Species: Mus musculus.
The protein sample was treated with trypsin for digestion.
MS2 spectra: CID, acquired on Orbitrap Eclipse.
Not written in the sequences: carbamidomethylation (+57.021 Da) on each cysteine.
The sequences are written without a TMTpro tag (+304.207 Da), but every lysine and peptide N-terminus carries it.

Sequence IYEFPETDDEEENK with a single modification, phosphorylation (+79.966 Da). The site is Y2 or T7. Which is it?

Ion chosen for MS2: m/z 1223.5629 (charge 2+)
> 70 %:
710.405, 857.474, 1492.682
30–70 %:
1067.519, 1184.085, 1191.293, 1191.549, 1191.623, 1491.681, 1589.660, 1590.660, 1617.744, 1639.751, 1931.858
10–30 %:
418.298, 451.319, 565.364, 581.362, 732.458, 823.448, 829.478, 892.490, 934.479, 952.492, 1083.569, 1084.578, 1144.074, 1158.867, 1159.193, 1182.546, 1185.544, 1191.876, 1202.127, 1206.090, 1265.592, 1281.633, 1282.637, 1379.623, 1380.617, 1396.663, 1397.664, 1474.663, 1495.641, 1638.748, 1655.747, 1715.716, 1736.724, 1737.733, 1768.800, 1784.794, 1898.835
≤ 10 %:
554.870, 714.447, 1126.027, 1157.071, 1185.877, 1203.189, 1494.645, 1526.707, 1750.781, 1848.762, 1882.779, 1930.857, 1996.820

The peptide is IYEFPET(+79.97)DDEEENK; the site is T7. The observation of b3 at 710.405, b4 at 857.474 and y10 at 1589.660 is consistent with T7 and inconsistent with Y2.

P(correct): 0.99
Marked peaks: 418.30 (b1); 451.32 (y1); 565.36 (y2); 581.36 (b2); 710.41 (b3); 823.45 (y4); 829.48 (a4); 857.47 (b4); 934.48 (y5-H2O); 952.49 (y5); 1067.52 (y6); 1083.57 (b6); 1182.55 (y7); 1265.59 (y8-H3PO4); 1281.63 (b8-H3PO4); 1396.66 (b9-H3PO4); 1397.66 (b9-H3PO4 13C); 1491.68 (y10-H3PO4); 1492.68 (y10-H3PO4 13C); 1494.65 (b9); 1589.66 (y10); 1590.66 (y10 13C); 1638.75 (y11-H3PO4); 1736.72 (y11); 1737.73 (y11 13C); 1930.86 (y13-H3PO4)